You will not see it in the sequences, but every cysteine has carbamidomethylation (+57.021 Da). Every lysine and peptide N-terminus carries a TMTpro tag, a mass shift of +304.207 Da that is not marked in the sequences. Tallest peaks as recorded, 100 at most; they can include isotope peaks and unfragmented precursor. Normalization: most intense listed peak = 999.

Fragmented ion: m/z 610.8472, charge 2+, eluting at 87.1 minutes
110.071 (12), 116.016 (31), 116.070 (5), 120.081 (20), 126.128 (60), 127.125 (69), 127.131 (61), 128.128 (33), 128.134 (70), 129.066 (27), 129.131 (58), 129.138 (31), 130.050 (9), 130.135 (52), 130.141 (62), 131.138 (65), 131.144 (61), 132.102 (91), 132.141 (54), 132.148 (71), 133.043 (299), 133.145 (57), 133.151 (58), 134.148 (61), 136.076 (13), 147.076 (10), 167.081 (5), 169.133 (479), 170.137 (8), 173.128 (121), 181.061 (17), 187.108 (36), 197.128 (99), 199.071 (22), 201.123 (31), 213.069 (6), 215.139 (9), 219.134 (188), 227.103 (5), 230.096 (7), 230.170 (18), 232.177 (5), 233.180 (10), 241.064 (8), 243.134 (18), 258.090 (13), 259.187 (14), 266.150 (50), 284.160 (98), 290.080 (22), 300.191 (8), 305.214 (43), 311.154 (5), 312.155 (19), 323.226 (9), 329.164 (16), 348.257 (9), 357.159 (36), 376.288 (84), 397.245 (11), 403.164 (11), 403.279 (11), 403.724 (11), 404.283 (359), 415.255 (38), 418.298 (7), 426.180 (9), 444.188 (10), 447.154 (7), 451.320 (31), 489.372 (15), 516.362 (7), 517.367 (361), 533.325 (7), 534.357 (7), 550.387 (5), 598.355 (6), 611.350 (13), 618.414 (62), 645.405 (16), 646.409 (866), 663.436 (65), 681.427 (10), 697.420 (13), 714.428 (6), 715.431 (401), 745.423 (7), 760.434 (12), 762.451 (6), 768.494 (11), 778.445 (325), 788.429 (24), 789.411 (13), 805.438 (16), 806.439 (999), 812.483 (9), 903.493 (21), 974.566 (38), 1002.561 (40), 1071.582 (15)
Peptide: VLECPVSI
Confidence: almost certain
Modifications: only the fixed ones | Explained intensity: 82% | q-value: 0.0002 | Protein: Sodium/potassium/calcium exchanger 2 (Slc24a2, O54701) | Position in protein: 663-670 | Protein's organism: Rattus norvegicus
Annotation: 219.134 y_2 | 415.255 y_4 | 404.283 b_1 | 517.367 b_2 | 646.409 b_3 | 806.439 b_4 | 903.493 b_5 | 1002.561 b_6 | 201.123 y_2-H2O | 300.191 y_3-H2O | 397.245 y_4-H2O | 788.429 b_4-H2O | 1071.582 b_7-H2O | 376.288 a_1 | 489.372 a_2 | 618.414 a_3 | 778.445 a_4 | 974.566 a_6 | 169.133 int PV-CO | 187.108 int VS | 197.128 int PV | 215.139 int LE-CO | 230.096 int CP-CO | 243.134 int LE | 258.090 int CP | 266.150 int PVS-H2O | 284.160 int PVS | 290.080 int EC | 357.159 int CPV | 403.164 int LEC | 444.188 int CPVS | 133.043 imm(C(cam)) | 305.214 cleaved tag | 126.128 reporter ion | 127.125 reporter ion | 127.131 reporter ion | 128.128 reporter ion | 128.134 reporter ion | 129.131 reporter ion | 129.138 reporter ion | 130.135 reporter ion | 130.141 reporter ion | 131.138 reporter ion | 131.144 reporter ion | 132.141 reporter ion | 132.148 reporter ion | 133.145 reporter ion | 133.151 reporter ion | 134.148 reporter ion | 170.137 int PV-CO isotope

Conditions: The material is from Rattus norvegicus. Experimental condition: material: hippocampus; time: young adult (8 weeks old at start); tmt mix: ethanol gavage and water gavage rats; fraction: 24. The proteins were cleaved with trypsin. The mass spectrometer used for acquisition was Q Exactive HF.